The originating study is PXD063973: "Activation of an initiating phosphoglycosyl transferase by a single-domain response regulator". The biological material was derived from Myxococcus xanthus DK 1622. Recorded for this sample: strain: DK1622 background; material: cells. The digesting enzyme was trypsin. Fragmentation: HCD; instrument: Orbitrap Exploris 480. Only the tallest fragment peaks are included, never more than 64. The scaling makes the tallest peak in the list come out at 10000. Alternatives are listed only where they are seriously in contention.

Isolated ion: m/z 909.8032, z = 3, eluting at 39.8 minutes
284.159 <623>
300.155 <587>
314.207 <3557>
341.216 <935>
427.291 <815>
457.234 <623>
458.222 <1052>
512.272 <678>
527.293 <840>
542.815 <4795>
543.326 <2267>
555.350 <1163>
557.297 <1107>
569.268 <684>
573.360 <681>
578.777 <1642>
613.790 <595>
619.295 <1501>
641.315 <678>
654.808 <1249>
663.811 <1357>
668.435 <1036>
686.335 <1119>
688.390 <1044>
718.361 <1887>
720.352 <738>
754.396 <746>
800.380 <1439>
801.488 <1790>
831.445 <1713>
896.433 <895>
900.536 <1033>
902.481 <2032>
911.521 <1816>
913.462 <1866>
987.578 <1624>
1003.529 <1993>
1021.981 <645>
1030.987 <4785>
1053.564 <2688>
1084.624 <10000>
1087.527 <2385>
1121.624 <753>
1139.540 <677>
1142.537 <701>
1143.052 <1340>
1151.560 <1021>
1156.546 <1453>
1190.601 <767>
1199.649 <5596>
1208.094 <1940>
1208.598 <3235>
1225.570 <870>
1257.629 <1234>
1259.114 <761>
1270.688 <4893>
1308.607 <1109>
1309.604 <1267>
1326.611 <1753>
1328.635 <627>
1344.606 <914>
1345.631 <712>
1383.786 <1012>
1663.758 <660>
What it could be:
1. IASGEVENLGDASTLADPSVLDELLAK, high, 99%
PTMs: none
Formula: C117H195N29O45
Cleavages seen: 14 of 26
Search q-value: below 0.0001
Source protein: Acetyl-coenzyme A synthetase (acsA, Q1D030)
Organism: Myxococcus xanthus
Peak assignments: {"284.16": "internal-PSV", "300.16": "internal-LAD", "314.21": "y3-NH3+", "427.29": "y4-NH3+", "458.22": "b5+", "512.27": "internal-PSVLD", "542.82": "y10++", "555.35": "y5-H2O+", "557.30": "b6+", "573.36": "y5+", "641.32": "internal-PSVLDE", "686.34": "b7+", "688.39": "y6+", "800.38": "b8+", "896.43": "b9-NH3+", "900.54": "y8+", "913.46": "b9+", "987.58": "y9+", "1084.62": "y10+", "1156.55": "b12+", "1199.65": "y11+", "1225.57": "b13-H2O+", "1270.69": "y12+", "1326.61": "b14-H2O+", "1383.79": "y13+"}